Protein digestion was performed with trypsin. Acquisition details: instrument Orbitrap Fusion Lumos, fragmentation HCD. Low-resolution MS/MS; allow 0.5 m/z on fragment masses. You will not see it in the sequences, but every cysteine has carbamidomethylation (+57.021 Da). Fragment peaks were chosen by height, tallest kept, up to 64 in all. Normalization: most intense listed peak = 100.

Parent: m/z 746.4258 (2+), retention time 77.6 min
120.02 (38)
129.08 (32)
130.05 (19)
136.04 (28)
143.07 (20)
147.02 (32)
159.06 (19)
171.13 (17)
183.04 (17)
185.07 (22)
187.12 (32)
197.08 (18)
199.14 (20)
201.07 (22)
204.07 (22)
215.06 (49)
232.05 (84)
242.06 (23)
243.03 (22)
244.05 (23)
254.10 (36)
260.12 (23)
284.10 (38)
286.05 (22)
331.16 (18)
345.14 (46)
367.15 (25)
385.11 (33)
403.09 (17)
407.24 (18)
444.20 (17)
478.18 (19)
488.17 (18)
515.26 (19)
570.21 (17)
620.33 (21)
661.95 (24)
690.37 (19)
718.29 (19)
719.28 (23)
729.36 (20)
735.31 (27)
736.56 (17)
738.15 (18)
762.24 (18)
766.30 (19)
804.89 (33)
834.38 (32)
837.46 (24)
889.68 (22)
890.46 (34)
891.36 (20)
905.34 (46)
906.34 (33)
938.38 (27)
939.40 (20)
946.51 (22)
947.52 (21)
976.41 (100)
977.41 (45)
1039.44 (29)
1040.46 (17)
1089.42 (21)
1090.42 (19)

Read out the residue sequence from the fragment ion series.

Precursor: m/z 746.4258; charge: 2+; neutral mass: 1490.837 Da.

y-ion ladder, read starting at the C-terminus, from H2O plus a proton (19.018):
y1 147.02: +128.00 = K/Q
y2 260.12: +113.10 = L/I
y3 407.24: +147.12 = F
y4 478.18: +70.94 = A
y6 620.33: +142.15 = tentatively A + A
y7 735.31: +114.98 = D
y8 834.38: +99.07 = V
y9 905.34: +70.96 = A
y10 976.41: +71.07 = A
y11 1089.42: +113.01 = L/I
Gap between the last y ion and the whole peptide (MH+): 402.42 = a gap, left open

The b ions, taken from the N-terminus, build up from a proton (1.007):
b2 215.06: +214.05 = perhaps D + V, or L/I + T (order unknown)
b4 403.09: +188.03 = perhaps G + M, or S + T (order unknown)

Putting the steps together: {214.05}{188.03}LAAVD{142.15}AFL(K/Q). This is not a full sequence. Each L may be isoleucine.

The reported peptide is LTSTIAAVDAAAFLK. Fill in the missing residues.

214.05: LT, 214.132 by calculation
188.03: ST, 188.080 by calculation
142.15: AA, 142.074 by calculation
Total: 1490.834 Da calculated, 1490.837 Da from the precursor.

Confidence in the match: 99%
Assignments:
120.02  F immonium
129.08  y1-H2O
147.02  y1
187.12  a2
197.08  b2-H2O
215.06  b2
242.06  y2-H2O
260.12  y2
284.10  b3-H2O
385.11  b4-H2O
403.09  b4
407.24  y3
478.18  y4
488.17  a5
620.33  y6
718.29  y7-NH3
729.36  a8
735.31  y7
834.38  y8
905.34  y9
906.34  y9 isotope
976.41  y10
977.41  y10 isotope
1089.42  y11